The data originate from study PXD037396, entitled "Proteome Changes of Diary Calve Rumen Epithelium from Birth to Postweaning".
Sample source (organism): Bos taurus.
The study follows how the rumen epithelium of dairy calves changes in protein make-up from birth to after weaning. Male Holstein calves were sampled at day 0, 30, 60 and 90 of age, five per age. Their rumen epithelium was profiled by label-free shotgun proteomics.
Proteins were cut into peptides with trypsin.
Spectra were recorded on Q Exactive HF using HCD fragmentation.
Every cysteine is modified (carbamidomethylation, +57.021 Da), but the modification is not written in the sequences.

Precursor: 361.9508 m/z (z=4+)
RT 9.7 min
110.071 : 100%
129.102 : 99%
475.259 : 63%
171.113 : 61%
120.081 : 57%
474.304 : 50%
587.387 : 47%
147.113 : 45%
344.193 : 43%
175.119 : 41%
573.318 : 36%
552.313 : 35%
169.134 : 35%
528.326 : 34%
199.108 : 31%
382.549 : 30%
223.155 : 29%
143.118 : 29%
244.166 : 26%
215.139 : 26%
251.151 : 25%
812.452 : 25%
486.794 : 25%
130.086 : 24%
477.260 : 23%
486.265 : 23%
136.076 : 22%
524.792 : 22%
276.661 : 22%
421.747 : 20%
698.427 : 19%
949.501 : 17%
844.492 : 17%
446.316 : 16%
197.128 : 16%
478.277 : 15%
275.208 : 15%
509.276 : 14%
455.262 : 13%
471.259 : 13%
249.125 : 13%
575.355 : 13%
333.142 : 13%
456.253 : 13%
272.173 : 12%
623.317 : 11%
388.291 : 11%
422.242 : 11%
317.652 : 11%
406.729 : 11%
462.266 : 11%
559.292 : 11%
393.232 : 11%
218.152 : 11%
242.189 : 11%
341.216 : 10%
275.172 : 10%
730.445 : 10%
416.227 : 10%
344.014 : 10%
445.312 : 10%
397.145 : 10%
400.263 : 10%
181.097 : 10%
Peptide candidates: {"TPTPVHFRPHGAK": "almost certain"}
Modified residues: none | Formula: C66H101N21O16 | Share of listed intensity explained: 43% | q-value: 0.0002 | From protein: Large ribosomal subunit protein bL28m (MRPL28, Q2HJJ1) | Location: 37-49 | Neutral mass: 1443.774 Da | Order not shown by the fragments: T1-P2, F7-R8, P9-H10
Fragment assignments: 147.113 y1, 218.152 y2, 275.172 y3, 509.276 y5, 812.452 y7, 406.729 y7++, 949.501 y8, 475.259 y8++, 524.792 y9++, 573.318 y10++, 382.549 y10+++, 416.227 y11+++, 199.108 b2, 129.102 y1-H2O, 130.086 y1-NH3, 181.097 b2-H2O, 171.113 a2, 110.071 imm. H, 120.081 imm. F